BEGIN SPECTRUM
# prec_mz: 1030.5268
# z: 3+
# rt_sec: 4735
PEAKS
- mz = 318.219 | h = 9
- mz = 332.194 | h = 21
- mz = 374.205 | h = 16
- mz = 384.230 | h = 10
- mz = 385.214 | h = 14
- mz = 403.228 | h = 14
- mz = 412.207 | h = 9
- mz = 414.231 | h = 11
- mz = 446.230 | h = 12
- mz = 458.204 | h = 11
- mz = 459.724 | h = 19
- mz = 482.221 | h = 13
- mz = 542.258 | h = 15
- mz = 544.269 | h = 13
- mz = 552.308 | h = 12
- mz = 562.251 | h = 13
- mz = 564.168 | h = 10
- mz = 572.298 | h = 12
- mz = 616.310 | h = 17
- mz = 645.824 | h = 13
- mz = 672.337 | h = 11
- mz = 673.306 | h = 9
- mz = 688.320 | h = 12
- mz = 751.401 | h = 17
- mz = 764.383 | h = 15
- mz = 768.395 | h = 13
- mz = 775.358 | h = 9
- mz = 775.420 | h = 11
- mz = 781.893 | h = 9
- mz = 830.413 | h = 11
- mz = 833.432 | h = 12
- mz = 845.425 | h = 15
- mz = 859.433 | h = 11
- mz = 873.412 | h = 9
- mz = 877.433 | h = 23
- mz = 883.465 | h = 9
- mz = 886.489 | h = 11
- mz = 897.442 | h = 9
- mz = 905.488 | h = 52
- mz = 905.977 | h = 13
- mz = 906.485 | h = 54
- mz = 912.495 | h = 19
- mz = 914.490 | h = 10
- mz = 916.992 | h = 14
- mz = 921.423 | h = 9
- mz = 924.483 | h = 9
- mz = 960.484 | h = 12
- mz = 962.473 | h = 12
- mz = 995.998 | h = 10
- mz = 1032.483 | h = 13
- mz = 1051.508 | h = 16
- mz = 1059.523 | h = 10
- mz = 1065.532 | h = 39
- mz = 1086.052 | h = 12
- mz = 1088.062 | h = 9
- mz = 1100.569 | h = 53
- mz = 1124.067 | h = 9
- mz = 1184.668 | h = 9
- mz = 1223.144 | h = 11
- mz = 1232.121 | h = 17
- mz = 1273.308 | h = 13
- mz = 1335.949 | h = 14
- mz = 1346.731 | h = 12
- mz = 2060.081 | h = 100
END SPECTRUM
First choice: TLSEQNIELVYGGANVGLMGAVADGALNAGGK
Conf.: 60%
Measured neutral mass: 3088.559 Da
Interpreted peaks: 332.194 [y4], 446.230 [y5], 616.310 [y14 2+], 673.306 [b6], 768.395 [b7-H2O], 897.442 [b8-H2O], 1088.062 [y24 2+], 1100.569 [y13]

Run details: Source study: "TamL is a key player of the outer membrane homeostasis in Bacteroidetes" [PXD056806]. Organism of origin: Flavobacterium johnsoniae. Sample conditions: medium: CYE medium. Peptides were produced with trypsin as the protease. Analysis was carried out on timsTOF Pro.